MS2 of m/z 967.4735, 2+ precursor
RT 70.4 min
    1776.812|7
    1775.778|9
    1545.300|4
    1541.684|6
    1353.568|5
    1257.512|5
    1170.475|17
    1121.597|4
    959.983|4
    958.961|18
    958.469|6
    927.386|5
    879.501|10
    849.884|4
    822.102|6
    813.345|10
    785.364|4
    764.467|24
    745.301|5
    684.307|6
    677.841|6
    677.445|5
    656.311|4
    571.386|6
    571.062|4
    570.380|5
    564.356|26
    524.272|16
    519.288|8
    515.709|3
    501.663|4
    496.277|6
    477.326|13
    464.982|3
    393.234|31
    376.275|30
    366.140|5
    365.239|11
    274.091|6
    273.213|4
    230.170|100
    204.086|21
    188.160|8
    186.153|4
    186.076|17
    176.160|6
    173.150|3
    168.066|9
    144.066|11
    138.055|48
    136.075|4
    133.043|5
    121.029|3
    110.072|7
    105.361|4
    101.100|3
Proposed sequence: (+229.16)-YMC(+57.02)ENQDSISTK(+229.16) (confidence 0.99)
Elemental formula: C75[13C]8H134N18[15N]2O28S2
Calculated monoisotopic mass: 1932.9327 Da
Share of listed intensity explained: 60%
Bonds covered: 11 of 11
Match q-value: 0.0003
Protein match: Albumin (ALB, P49822)
Protein positions: 287-298
Observed mass: 1932.932 Da
Order not fixed by the main ion series: none
Assignments: 133.043 immonium C(cam) | 136.075 immonium Y | 230.170 tag ion | 365.239 a1 | 376.275 y1 | 393.234 b1 | 477.326 y2 | 496.277 a2 | 524.272 b2 | 564.356 y3 | 656.311 a3 | 677.445 y4 | 684.307 b3 | 764.467 y5 | 813.345 b4 | 879.501 y6 | 927.386 b5 | 958.469 prec-18^2 | 958.961 prec-17^2 | 1121.597 y8 | 1170.475 b7 | 1257.512 b8 | 1353.568 b9-17 | 1541.684 y11

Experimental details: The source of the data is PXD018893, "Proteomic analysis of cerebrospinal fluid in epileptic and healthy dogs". The sample was sourced from Canis lupus familiaris. Cerebrospinal fluid proteomes of healthy dogs, dogs with idiopathic epilepsy with or without antiepileptic medication, and dogs with seizures due to structural brain abnormalities were compared. Individual samples were TMT-labelled and multiplexed with a pooled internal standard. The sample: material: cerebrospinal fluid. enzyme=trypsin. Analysis was carried out on Q Exactive Plus.